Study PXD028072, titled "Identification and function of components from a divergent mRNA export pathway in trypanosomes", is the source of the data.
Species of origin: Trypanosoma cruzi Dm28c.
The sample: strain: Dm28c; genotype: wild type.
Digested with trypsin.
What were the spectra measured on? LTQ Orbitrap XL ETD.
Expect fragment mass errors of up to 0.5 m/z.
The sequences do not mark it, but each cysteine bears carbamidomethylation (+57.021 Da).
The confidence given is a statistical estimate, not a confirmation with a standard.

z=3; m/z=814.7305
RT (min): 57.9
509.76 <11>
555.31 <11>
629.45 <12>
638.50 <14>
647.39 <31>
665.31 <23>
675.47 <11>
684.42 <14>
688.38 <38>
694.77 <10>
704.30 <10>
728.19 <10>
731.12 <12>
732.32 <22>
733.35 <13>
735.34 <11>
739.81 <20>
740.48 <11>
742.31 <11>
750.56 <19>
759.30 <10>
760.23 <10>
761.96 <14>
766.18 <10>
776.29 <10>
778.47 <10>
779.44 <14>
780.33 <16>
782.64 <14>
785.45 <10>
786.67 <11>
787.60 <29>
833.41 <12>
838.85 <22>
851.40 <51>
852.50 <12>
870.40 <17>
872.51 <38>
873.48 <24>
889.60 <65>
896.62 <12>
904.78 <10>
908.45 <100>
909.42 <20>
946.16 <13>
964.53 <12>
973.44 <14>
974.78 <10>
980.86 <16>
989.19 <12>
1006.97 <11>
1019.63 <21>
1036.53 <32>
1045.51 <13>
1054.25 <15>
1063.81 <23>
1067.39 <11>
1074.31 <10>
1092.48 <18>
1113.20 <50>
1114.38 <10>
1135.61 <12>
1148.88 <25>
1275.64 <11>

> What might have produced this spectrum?
TAYESIGELQNSLQGYDQQVAK
Certainty: very strong, 99%

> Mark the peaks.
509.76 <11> none
555.31 <11> y5-H2O
629.45 <12> none
638.50 <14> b12-H2O++
647.39 <31> b12++
665.31 <23> b6
675.47 <11> none
684.42 <14> none
688.38 <38> y6
694.77 <10> none
704.30 <10> b7-H2O or b13++
728.19 <10> none
731.12 <12> none
732.32 <22> none
733.35 <13> none
735.34 <11> none
739.81 <20> y13++
740.48 <11> none
742.31 <11> none
750.56 <19> none
759.30 <10> none
760.23 <10> none
761.96 <14> none
766.18 <10> none
776.29 <10> none
778.47 <10> none
779.44 <14> none
780.33 <16> none
782.64 <14> none
785.45 <10> none
786.67 <11> none
787.60 <29> none
833.41 <12> b8-H2O or y7-H2O
838.85 <22> none
851.40 <51> y7 or b8
852.50 <12> none
870.40 <17> none
872.51 <38> none
873.48 <24> none
889.60 <65> y16++
896.62 <12> none
904.78 <10> none
908.45 <100> y8
909.42 <20> y8 isotope
946.16 <13> y17++
964.53 <12> b9
973.44 <14> none
974.78 <10> none
980.86 <16> none
989.19 <12> none
1006.97 <11> none
1019.63 <21> none
1036.53 <32> y9
1045.51 <13> none
1054.25 <15> y19++
1063.81 <23> none
1067.39 <11> none
1074.31 <10> none
1092.48 <18> b10
1113.20 <50> b20++
1114.38 <10> none
1135.61 <12> y20++
1148.88 <25> none
1275.64 <11> none